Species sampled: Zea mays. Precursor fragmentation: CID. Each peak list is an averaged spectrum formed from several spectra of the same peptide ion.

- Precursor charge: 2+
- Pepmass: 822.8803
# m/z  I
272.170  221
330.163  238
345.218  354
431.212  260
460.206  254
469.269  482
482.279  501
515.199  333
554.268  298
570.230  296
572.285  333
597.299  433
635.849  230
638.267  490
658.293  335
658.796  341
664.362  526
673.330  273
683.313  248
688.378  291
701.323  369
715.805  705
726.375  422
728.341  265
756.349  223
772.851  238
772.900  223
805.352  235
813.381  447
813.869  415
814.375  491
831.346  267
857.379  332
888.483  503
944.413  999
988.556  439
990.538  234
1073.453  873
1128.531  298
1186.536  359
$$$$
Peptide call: TIDELESEMDHLGR
Estimated probability: 99%
Elemental formula: C67H109N19O27S; Theoretical neutral mass: 1643.7461 Da; Residues the ladder does not order: T1-I2, L12-R14
Peak assignments:
y8+ 944.413
y9+ 1073.453
y12++ 715.805
y4+ 482.279
precursor-H2O++ iso1 814.375
y5+ 597.299
precursor-H2O++ 813.869
b6+ 701.323
y10+ 1186.536
y3+ 345.218
y11++ iso1 658.796
y11++ 658.293
b5+ 572.285
y7+ 857.379
a6+ 673.330
y6+ 728.341
b6-H2O+ 683.313
b3+ 330.163